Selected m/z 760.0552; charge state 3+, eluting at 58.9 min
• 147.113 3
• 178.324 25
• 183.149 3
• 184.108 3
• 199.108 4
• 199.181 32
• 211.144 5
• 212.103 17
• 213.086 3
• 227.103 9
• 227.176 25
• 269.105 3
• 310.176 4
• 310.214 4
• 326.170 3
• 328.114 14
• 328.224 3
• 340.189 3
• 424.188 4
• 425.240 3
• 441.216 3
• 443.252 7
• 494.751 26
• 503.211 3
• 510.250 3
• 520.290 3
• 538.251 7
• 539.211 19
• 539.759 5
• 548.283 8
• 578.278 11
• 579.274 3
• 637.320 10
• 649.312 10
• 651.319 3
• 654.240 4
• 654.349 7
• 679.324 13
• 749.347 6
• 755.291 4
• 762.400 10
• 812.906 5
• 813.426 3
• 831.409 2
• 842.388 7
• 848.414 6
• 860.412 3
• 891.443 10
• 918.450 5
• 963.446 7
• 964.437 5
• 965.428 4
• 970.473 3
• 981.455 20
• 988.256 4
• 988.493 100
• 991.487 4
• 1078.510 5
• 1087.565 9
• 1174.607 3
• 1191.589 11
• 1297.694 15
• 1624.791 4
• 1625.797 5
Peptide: LLTDPNPDDPLVPEIAHMYK
Match confidence: firm
Runners-up: n/a
Mods: none
Formula: C103H160N24O32S
Theoretical neutral mass: 2277.1351 Da
Precursor error: +3.8 ppm
Share of listed intensity explained: 85%
Bonds covered: 15 of 19
Precursor neutral mass: 2277.144 Da
Annotation:
| m/z | ion |
|---|---|
| 147.113 | y1 |
| 310.176 | y2 |
| 441.216 | y3 |
| 578.278 | y4 |
| 649.312 | y5 |
| 762.400 | y6 |
| 891.443 | y7 |
| 988.493 | y8 |
| 494.751 | y8²⁺ |
| 1087.565 | y9 |
| 1297.694 | y11 |
| 1624.791 | y14 |
| 812.906 | y14²⁺ |
| 918.450 | y16²⁺ |
| 227.176 | b2 |
| 328.224 | b3 |
| 443.252 | b4 |
| 654.349 | b6 |
| 981.455 | b9 |
| 1078.510 | b10 |
| 1191.589 | b11 |
| 424.188 | y3-NH3 |
| 970.473 | y8-H2O |
| 310.214 | b3-H2O |
| 425.240 | b4-H2O |
| 637.320 | b6-NH3 |
| 848.414 | b8-H2O |
| 963.446 | b9-H2O |
| 964.437 | b9-NH3 |
| 199.181 | a2 |
| 183.149 | int PL-CO |
| 184.108 | int PN-CO |
| 199.108 | int PE-CO |
| 211.144 | int PL |
| 212.103 | int PN |
| 213.086 | int DP |
| 227.103 | int PE |
| 269.105 | int HM |
| 326.170 | int DPL |
| 328.114 | int PDD |
| 340.189 | int PEI |
| 503.211 | int AHMY |
| 538.251 | int PDDPL |
| 539.211 | int PNPDD |
| 548.283 | int PEIAH |
| 679.324 | int PEIAHM |
| 1625.797 | y14 M+1 |

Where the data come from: The sample: organism: Arabidopsis thaliana; material: recombinant DMC1 protein purified from Escherichia coli; treatment: in vitro ubiquitination assay. Proteolysis was carried out with trypsin. MS used: Orbitrap Fusion Lumos.